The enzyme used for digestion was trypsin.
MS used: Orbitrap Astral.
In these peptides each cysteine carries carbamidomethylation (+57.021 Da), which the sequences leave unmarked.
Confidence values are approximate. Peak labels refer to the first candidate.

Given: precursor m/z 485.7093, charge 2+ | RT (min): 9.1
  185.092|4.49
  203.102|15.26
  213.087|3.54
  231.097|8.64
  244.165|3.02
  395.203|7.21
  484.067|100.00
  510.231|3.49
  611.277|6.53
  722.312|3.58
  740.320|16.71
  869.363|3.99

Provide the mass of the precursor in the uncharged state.
That works out to 969.404 Da: (m/z − 1.00728) × 2.

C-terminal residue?
That is arginine (R).

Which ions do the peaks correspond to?
203.10: a2, 213.09: b2-H2O, 231.10: b2, 395.20: y3, 510.23: y4, 611.28: y5, 722.31: y6-H2O, 740.32: y6, 869.36: y7

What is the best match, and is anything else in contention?
TEETDGYR
Estimated confidence: almost certain

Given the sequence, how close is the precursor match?
The calculated m/z comes out at 485.7093, for an error of +0.1 ppm.

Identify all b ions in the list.
b2.

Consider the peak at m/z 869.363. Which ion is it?
The peak at m/z 869.363 is y7: the last 7 residues (EETDGYR), charge 1+.

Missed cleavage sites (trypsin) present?
No missed cleavages.